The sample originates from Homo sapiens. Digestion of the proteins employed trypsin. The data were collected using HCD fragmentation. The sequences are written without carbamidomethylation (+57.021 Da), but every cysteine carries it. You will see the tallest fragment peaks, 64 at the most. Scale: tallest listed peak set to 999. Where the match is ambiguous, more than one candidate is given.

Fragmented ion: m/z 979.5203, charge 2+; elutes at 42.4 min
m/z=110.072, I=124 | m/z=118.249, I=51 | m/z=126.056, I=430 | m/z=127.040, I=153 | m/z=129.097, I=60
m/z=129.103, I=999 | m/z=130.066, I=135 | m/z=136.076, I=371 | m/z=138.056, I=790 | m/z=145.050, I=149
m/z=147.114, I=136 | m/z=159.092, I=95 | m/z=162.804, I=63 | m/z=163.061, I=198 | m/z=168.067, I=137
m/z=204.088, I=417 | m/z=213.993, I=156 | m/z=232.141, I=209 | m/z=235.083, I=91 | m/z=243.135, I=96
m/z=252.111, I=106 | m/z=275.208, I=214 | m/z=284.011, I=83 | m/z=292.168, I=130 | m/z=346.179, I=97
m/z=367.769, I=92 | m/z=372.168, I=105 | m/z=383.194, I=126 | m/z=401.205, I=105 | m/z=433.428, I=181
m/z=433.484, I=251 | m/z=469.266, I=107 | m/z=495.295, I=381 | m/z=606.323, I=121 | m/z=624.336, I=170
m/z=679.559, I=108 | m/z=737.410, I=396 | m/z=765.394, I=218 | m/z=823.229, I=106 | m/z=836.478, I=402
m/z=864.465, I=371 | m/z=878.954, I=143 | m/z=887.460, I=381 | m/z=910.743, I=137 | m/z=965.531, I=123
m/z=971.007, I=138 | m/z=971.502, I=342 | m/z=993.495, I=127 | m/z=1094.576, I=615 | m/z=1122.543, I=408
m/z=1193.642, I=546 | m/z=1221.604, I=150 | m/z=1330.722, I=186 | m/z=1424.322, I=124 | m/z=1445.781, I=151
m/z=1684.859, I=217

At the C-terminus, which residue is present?
K = lysine.

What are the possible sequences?
LASELNHVQ[+0.9840]EVLEGYKK
Probability: 0.99
Next best: -

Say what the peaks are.
147.114 (y(1)), 275.208 (y(2)), 495.295 (y(4)), 624.336 (y(5)), 737.410 (y(6)), 836.478 (y(7)), 965.531 (y(8)), 1094.576 (y(9)), 1193.642 (y(10)), 1330.722 (y(11)), 887.460 (y(15)++), 401.205 (b(4)), 765.394 (b(7)), 864.465 (b(8)), 993.495 (b(9)), 1122.543 (b(10)), 1221.604 (b(11)), 129.103 (y(1)-H2O), 606.323 (y(5)-H2O), 878.954 (y(15)-NH3++), 383.194 (b(4)-H2O), 971.007 (precursor-NH3++), 243.135 (internal EL), 252.111 (internal NH), 292.168 (internal YK), 110.072 (imm. H), 136.076 (imm. Y)

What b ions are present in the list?
b4, b7, b8, b9, b10 and b11.

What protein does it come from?
Keratin, type II cuticular Hb3 (KRT83, P78385), residues 181 to 197 (other genes whose proteins hold it: 4).